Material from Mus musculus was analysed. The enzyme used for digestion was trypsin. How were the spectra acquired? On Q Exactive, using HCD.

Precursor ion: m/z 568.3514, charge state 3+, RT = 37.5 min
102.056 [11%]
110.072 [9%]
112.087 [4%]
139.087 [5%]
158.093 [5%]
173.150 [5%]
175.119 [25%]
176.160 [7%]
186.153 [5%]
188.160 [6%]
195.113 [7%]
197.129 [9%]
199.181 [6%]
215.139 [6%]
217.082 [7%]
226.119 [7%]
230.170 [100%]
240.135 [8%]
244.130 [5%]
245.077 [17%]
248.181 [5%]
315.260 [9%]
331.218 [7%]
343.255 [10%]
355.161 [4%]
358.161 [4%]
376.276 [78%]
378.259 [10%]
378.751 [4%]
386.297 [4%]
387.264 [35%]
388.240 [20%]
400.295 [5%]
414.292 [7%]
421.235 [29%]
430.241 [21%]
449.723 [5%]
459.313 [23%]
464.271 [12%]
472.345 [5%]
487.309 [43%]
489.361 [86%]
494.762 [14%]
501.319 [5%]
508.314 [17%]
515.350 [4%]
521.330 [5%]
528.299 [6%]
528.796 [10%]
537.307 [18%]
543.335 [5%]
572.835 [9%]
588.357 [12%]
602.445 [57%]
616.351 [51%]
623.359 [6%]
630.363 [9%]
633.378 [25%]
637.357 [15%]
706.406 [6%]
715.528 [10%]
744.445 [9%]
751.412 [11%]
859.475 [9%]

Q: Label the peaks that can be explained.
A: y1 +K(tmt) (376.28) | y2 +L (489.36) | y3 +I (602.45) | y4 +I (715.53) | b5 (744.45) | b6 +D (859.48) | b6++ (430.24) | b7++ +E (494.76) | b3-H2O (240.14) | b6-H2O++ (421.24) | int DEI (358.16) | E immonium (102.06) | cleaved tag (230.17)

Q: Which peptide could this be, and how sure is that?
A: TGVEK(tmt)DEIILK(tmt), 0.99

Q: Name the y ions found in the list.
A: y1, y2, y3 and y4.